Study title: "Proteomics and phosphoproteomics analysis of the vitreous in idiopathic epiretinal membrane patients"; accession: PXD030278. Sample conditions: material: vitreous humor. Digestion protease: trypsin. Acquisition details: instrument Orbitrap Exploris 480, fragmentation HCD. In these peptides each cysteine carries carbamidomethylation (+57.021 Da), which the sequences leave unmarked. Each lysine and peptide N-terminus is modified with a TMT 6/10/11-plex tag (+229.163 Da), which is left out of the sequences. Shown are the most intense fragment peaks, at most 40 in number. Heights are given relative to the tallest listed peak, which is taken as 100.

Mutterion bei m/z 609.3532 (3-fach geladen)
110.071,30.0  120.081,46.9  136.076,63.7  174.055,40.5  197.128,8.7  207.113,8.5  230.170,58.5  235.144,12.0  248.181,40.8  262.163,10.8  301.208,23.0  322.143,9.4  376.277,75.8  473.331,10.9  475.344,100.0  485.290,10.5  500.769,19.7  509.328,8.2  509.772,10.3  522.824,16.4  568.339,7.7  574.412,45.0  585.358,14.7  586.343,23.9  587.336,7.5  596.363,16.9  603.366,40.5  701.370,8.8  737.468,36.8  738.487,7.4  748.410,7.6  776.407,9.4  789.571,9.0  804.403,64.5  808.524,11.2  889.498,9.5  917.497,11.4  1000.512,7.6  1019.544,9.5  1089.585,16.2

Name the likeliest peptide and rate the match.
APSTW(+31.99)LTAYVVK (confidence 0.90)

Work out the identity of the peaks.
376.277  y1 +K
475.344  y2 +V
574.412  y3 +V
737.468  y4 +Y
808.524  y5 +A
301.208  b1 +A
485.290  b3 +PS
586.343  b4 +T
804.403  b5 +W(+31.99)
917.497  b6 +L
1089.585  b8 +TA
568.339  b4-18
1000.512  b7-18
889.498  a6
136.076  imm Y
230.170  cleaved tag

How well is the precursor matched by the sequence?
m/z (calc) = 609.3537; error = -0.7 ppm.

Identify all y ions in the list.
y1, y2, y3, y4 and y5.

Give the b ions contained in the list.
b1, b3, b4, b5, b6 and b8.

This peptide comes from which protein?
Complement C3 (C3, P01024), residues 1073 to 1084.